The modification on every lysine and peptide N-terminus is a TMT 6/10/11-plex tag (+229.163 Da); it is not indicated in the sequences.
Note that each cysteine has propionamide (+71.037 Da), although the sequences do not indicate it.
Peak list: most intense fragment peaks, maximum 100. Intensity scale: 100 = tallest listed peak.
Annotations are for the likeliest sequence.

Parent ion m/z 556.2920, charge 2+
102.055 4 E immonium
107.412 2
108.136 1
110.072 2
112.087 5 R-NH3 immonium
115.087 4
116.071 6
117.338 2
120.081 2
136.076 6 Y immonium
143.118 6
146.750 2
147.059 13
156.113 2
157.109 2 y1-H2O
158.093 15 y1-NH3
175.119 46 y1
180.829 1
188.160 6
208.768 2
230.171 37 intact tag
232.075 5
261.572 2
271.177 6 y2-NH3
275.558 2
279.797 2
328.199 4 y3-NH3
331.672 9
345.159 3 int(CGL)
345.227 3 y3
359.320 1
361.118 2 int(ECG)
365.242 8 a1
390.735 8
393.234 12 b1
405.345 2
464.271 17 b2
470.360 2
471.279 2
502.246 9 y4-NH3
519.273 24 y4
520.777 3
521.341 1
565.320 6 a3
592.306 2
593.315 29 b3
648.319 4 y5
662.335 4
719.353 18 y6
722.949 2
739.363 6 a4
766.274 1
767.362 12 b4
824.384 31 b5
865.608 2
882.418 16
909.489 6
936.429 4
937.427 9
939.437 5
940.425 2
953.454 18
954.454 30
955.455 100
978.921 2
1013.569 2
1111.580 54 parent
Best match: YAECGLR
Assignment confidence: 99%
Modifications: only the fixed ones; Chemical formula: C45[13C]4H79N12[15N]O14S; Share of listed intensity explained: 55%; Backbone bonds with an ion: 6 of 6; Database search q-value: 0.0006; Organism: Mus musculus; Observed mass: 1110.569 Da

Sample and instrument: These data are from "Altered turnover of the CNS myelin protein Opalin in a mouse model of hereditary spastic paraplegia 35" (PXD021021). Source species: Mus musculus. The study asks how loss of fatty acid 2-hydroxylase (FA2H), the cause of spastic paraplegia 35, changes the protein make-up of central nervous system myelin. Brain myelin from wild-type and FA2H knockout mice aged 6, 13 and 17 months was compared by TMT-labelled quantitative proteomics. The sample: material: brain myelin; mixed conditions: wild type and FA2H knockout at 6, 13 and 17 months. Digestion enzyme: trypsin. The mass spectrometer was LTQ Orbitrap Velos. These are deconvoluted peaks, so an ion of higher charge, the precursor included, can appear at its 1+ m/z.